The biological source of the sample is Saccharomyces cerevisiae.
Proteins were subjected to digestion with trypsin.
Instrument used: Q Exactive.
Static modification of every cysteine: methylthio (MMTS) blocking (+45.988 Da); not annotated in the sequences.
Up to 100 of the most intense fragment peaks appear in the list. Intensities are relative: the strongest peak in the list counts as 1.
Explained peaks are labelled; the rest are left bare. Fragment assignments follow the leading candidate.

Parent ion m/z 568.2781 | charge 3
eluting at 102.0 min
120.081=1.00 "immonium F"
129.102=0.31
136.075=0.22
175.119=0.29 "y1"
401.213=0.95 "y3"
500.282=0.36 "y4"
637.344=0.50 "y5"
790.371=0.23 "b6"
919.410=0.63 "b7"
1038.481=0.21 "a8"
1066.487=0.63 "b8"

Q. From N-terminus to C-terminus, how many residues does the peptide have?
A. It contains 13 residues.

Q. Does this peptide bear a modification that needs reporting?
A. No modification to report.

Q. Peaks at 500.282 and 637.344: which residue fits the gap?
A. gap=137.062; residue=histidine (H); residue mass=137.059

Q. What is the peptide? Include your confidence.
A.
#1 RLDEFEEFHVPER (prob. 0.99)

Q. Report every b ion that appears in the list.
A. b6, b7 and b8.